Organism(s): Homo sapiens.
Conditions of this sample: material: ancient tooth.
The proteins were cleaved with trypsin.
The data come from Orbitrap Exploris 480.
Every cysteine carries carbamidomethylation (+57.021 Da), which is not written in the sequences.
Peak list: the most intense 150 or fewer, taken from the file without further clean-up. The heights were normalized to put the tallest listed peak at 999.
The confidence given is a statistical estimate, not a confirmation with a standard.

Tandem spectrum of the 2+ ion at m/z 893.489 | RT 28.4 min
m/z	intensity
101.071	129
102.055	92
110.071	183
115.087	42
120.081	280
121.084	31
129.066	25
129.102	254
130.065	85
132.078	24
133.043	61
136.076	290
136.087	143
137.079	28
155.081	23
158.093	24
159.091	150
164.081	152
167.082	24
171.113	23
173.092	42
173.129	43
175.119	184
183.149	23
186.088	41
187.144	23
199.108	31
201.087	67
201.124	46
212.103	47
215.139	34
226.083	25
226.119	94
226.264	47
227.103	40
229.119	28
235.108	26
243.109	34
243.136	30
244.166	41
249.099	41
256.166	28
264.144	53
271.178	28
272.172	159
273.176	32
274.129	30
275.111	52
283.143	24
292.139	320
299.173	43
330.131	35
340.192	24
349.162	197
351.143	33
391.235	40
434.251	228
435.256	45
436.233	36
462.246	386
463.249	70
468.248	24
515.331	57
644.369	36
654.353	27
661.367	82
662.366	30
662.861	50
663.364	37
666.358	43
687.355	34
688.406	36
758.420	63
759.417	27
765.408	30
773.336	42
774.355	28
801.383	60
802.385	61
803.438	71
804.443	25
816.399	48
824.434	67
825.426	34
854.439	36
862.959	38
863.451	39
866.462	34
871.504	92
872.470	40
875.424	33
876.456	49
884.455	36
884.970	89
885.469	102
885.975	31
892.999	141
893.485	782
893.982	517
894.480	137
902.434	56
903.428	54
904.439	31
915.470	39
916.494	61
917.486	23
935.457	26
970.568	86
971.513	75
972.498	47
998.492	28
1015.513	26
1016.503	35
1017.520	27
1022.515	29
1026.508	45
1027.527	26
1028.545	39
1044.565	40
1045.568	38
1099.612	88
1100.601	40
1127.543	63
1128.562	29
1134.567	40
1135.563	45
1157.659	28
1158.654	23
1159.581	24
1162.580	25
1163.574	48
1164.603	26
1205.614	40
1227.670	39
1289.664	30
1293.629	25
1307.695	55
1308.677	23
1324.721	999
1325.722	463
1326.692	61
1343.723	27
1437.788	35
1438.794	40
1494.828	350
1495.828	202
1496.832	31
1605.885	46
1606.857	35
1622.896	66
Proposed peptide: (+26.02)-HQGLPQEVLNENLLR
Assignment confidence: fairly high
Could also be: none
Backbone bonds with an ion: 12 of 14; Protein match: Alpha-S1-casein (CSN1S1, P02662); Protein positions: 23-37; Species: Bos taurus; Order not shown by the fragments: N12-L14
Peak identities: 1324.721 (y11); 893.485 (prec^2); 893.982 (prec^2 isotope); 1325.722 (y11 isotope); 462.246 (b4); 1494.828 (y13); 292.139 (b2); 434.251 (a4); 1495.828 (y13 isotope); 349.162 (b3); 175.119 (y1); 110.071 (immonium H); 164.081 (b1); 136.087 (a1); 894.480 (prec^2 2nd isotope); 101.071 (immonium Q); 885.469 (prec-NH3^2 isotope); 226.119 (int. PQ); 102.055 (immonium E); 871.504 (y7); 884.970 (prec-NH3^2); 1099.612 (y9); 970.568 (y8); 803.438 (y14-NH3^2); 463.249 (b4 isotope); 1622.896 (y14); 758.420 (y6); 515.331 (y4); 1307.695 (y11-NH3); 264.144 (a2); 275.111 (b2-NH3); 662.861 (y11^2); 816.399 (b7); 201.124 (int. EV-CO); 435.256 (a4 isotope); 299.173 (int. QGL); 186.088 (int. QG); 1438.794 (y12 isotope); 915.470 (b8); 1227.670 (y10); 1028.545 (b9); 663.364 (y11^2 isotope); 644.369 (y5); 1437.788 (y12); 687.355 (b6); 1496.832 (y13 2nd isotope); 885.975 (prec-NH3^2 2nd isotope); 274.129 (b2-H2O); 229.119 (int. EV); 271.178 (y2-NH3); 654.353 (y11-NH3^2); 759.417 (y6 isotope); 468.248 (int. LPQE); 158.093 (y1-NH3); 171.113 (int. GL)